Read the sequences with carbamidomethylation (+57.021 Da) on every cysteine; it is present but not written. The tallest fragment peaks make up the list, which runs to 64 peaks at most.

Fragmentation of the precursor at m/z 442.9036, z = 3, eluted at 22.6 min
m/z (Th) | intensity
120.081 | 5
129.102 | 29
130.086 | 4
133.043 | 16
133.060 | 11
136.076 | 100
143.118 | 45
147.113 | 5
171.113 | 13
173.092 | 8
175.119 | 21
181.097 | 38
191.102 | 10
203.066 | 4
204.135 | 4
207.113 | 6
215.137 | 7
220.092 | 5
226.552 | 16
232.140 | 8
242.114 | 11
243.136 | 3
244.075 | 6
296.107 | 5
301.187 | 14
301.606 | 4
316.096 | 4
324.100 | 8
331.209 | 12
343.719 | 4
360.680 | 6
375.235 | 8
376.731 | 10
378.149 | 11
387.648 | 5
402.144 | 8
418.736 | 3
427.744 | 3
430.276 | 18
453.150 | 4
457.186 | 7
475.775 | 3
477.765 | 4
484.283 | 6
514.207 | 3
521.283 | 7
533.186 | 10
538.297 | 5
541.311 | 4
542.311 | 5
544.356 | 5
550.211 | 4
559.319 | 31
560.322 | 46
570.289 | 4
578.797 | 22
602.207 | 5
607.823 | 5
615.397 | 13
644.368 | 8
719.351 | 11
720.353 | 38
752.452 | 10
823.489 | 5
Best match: AVDSMAHALQKR (99%)
Modifications: none
Intensity explained: 21%
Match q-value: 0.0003
Source protein: RNA 2',3'-cyclic phosphodiesterase (Ferpe_1650, H9UDW5)
Organism: Fervidobacterium pennivorans
Precursor neutral mass: 1325.689 Da
Stretches of unproven order: A1-V2, L9-K11
Labelled peaks: {"a2": 143.118, "b2": 171.113, "y1": 175.119, "y6^2": 376.731, "y8^2": 477.765, "y9^2": 521.283, "y4": 544.356, "y10-NH3^2": 570.289, "y10^2": 578.797, "y5": 615.397, "y6": 752.452, "y7": 823.489}
Likely co-fragmented peptide: YCEVVGR [z=2] - y2 232.140, b2 324.100, y3 331.209, y4 430.276, y5 559.319, y6 719.351

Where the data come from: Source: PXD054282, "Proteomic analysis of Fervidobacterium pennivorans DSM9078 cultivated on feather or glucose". The sample derives from Fervidobacterium pennivorans DSM 9078. Sample details: strain: DSM 9078; genome: CP003260. The digestion used trypsin. The mass spectrometer used for acquisition was Orbitrap Exploris 480.